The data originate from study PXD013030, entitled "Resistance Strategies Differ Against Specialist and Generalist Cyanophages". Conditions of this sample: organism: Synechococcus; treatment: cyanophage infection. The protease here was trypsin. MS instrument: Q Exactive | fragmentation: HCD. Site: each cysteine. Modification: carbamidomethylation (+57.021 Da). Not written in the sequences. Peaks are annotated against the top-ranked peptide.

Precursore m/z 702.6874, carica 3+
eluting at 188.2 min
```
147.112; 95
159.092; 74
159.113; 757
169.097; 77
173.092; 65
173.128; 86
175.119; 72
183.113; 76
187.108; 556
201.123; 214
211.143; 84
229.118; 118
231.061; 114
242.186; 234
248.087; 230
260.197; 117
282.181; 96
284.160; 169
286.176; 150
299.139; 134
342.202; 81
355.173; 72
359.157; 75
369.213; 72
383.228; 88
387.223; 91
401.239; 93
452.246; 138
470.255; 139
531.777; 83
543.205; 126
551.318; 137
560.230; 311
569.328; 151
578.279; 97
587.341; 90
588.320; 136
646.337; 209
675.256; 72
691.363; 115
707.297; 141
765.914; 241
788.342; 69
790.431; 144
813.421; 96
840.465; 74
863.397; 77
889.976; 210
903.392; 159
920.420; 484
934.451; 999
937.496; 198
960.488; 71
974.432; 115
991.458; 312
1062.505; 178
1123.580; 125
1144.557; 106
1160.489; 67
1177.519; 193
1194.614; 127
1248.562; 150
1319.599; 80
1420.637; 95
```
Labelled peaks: 248.087 (y2), 560.230 (y5), 707.297 (y6), 863.397 (y7), 920.420 (y8), 991.458 (y9), 1062.505 (y10), 1177.519 (y11), 1248.562 (y12), 1319.599 (y13), 1420.637 (y14), 960.488 (y19++), 187.108 (b2), 286.176 (b3), 387.223 (b4), 587.341 (b6), 231.061 (y2-NH3), 543.205 (y5-NH3), 903.392 (y8-NH3), 974.432 (y9-NH3), 1160.489 (y11-NH3), 169.097 (b2-H2O), 369.213 (b4-H2O), 470.255 (b5-H2O), 569.328 (b6-H2O), 159.113 (a2), 173.092 (int. TA), 173.128 (int. VT-CO), 183.113 (int. VT-H2O), 201.123 (int. VT), 359.157 (int. TAAD), 401.239 (int. VVTT)
Leading candidate: SVVTTVVTAADAAGRFPSQND
Estimated confidence: confident, 99%
Not ruled out: none found
PTMs: none | Chemical formula: C89H144N26O33 | Calculated monoisotopic mass: 2105.0389 Da | Error: +0.7 ppm | Matched intensity: 54% | Bond coverage: 15 of 20